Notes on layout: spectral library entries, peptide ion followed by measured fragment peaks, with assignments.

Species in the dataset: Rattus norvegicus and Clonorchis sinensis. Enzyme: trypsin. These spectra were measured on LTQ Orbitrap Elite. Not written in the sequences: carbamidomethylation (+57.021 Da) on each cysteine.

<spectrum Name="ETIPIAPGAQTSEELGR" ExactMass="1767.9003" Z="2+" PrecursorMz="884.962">
<mz_array>101.071 110.071 116.071 129.102 140.071 141.103 147.113 155.082 157.134 158.092 167.081 169.097 174.058 175.119 183.149 185.092 185.129 195.076 203.103 211.144 212.104 213.087 215.115 226.119 227.103 231.098 232.140 243.148 260.197 282.181 296.160 297.157 302.116 326.171 328.151 345.225 346.124 354.177 357.250 401.185 423.222 437.215 441.236 455.227 474.267 494.260 564.274 572.784 603.309 690.341 791.389 800.341 902.427 919.449 990.488 1047.506 1126.547 1127.537 1144.559 1198.580 1215.597 1328.676 1425.735 1426.736</mz_array>
<intensity_array>44 32 35 40 31 35 56 82 40 38 29 31 56 121 999 74 49 151 125 749 30 417 29 156 35 219 65 43 52 328 57 37 229 141 30 137 29 127 100 47 35 49 28 32 80 40 29 97 34 88 113 45 35 70 63 144 40 55 654 35 196 48 166 173</intensity_array>
<label>"imm. Q" "" "" "" "" "int. AP-CO" "" "int. PG" "int. IA-CO" "y1-NH3" "" "int. AP" "" "y1" "int. IP-CO" "" "int. IA" "" "a2" "int. IP" "" "b2-H2O" "y2-NH3" "int. APG" "" "b2" "y2" "" "" "int. PIA" "" "int. APGA" "" "b3-H2O" "" "y3" "int. SEE" "int. PGAQ" "" "" "b4-H2O" "" "b4" "int. PGAQT" "y4" "" "y11-NH3++" "y11++" "y5" "y6" "y7" "" "y8-NH3" "y8" "y9" "y10" "y11-H2O" "y11-NH3" "y11" "y12-NH3" "y12" "y13" "y14" "y14 isotope"</label>
</spectrum>
Probability correct: 0.99

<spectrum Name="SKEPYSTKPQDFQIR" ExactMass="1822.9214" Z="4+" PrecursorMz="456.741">
<mz_array>101.071 102.055 104.053 110.071 112.087 115.087 116.070 120.081 129.102 130.087 136.076 147.113 156.077 157.108 158.093 159.091 169.097 169.134 175.119 183.149 185.165 197.128 199.107 201.123 216.135 223.107 223.155 226.119 226.154 227.103 233.165 244.129 244.165 251.151 269.160 271.176 287.151 288.203 318.181 327.168 340.194 343.172 345.178 350.219 383.198 400.233 416.263 417.261 421.255 439.268 442.231 444.256 444.580 495.258 530.273 568.325 615.362 643.357 651.357 661.366 728.447 756.439 798.429 903.469</mz_array>
<intensity_array>37 31 28 999 96 42 28 316 496 79 362 143 874 38 27 28 33 76 217 35 33 44 40 43 43 26 92 30 47 69 79 33 210 125 102 40 50 29 26 29 32 33 29 39 29 29 27 114 32 61 27 39 167 62 29 31 164 423 38 35 187 86 92 92</intensity_array>
<label>"imm. Q" "imm. E" "" "" "imm. R-NH3" "" "" "imm. F" "" "" "imm. Y" "" "" "y1-H2O" "y1-NH3" "" "" "" "y1" "" "" "" "b2-NH3" "" "b2" "" "" "" "" "" "" "" "" "" "" "y2-NH3" "" "y2" "" "b3-H2O" "" "" "b3" "" "" "" "y3" "" "" "" "b4" "" "" "" "" "" "" "" "" "" "" "" "" "y7"</label>
</spectrum>
Probability correct: 0.99